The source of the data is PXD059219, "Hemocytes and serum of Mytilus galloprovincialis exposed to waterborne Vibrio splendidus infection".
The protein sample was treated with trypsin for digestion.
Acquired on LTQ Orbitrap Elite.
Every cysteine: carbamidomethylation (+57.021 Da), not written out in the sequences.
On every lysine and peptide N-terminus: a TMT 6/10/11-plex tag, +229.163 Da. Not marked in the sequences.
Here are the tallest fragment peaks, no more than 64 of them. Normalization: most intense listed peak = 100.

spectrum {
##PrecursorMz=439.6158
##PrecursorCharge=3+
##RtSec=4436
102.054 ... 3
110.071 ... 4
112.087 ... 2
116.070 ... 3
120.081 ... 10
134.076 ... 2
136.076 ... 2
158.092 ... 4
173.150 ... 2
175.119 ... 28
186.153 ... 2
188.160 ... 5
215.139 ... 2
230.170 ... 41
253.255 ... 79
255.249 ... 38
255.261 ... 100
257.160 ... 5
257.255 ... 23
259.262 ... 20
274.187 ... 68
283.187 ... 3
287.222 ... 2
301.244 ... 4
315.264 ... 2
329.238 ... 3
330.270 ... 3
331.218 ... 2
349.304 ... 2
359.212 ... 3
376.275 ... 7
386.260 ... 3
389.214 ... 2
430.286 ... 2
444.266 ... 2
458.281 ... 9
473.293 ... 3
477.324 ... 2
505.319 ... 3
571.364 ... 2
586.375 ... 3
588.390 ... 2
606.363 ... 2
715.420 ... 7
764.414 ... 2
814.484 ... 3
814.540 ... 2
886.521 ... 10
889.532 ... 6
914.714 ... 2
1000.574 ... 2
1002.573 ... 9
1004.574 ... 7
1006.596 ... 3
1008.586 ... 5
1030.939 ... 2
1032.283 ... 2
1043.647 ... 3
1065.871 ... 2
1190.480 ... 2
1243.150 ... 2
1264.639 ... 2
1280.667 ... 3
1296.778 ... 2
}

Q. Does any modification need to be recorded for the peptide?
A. None.

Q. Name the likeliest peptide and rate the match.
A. VEIKDVR
Confidence: very high, 99%
Other contenders: none in contention

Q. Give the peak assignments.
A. E immonium 102.054 | R-17 immonium 112.087 | y(1)-17 158.092 | y(1) 175.119 | cleaved tag 230.170 | y(2)-17 257.160 | y(2) 274.187 | a(1) 301.244 | b(1) 329.238 | y(3) 389.214 | y(5)^2 430.286 | b(2) 458.281 | b(3) 571.364 | internal-IKD 586.375 | internal-EIKD 715.420 | b(5) 1043.647

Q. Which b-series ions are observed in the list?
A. b1, b2, b3 and b5.

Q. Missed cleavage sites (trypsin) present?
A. 1, namely after K4.

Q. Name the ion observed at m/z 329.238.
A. The identity of the m/z 329.238 peak is b(1): the first residue (V), charge 1+.

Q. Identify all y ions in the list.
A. y1, y2, y3 and y5.